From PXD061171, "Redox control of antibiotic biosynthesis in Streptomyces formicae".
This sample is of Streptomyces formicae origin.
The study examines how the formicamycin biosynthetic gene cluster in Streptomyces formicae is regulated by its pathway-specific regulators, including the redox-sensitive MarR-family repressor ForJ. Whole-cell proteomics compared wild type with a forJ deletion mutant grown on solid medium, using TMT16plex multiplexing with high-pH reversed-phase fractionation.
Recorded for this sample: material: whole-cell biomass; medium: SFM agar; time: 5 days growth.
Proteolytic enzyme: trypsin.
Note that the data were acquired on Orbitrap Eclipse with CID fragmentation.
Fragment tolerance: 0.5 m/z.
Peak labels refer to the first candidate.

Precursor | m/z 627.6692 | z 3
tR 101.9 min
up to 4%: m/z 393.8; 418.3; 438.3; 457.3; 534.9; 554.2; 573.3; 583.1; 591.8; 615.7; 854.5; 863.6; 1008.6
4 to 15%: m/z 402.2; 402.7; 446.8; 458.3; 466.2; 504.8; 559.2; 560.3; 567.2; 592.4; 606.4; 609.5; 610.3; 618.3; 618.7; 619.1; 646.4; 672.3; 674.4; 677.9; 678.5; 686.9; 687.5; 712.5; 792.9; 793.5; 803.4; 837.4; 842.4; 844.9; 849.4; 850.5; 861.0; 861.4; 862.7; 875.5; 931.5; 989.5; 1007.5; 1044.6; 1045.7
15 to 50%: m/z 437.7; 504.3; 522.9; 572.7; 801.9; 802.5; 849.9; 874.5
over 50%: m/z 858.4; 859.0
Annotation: {"y7": 837.4, "y9": 1007.5, "b1": 418.3, "b4": 674.4, "b6": 874.5, "b6^2+": 437.7, "b7": 931.5, "b7^2+": 466.2, "b8": 1044.6, "b8^2+": 522.9, "b11^2+": 686.9, "b13^2+": 801.9, "b14^2+": 858.4, "b11-H2O^2+": 677.9, "b6 isotope": 875.5, "y9 isotope": 1008.6, "b8 isotope": 1045.7}
Top hit: (+304.21)-IAANEAGINTLDDLF - strong
Modified residues: a TMTpro tag on the N-terminus; Theoretical neutral mass: 1879.9852 Da; Explained intensity: 43%; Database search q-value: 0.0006; Protein: Large ribosomal subunit protein uL10 (rplJ, A0A291QDV6); Location: 59-73; Protein's organism: Streptomyces formicae; Neutral mass: 1879.986 Da; Order taken from the database: A2-N4, E5-A6, N9-L11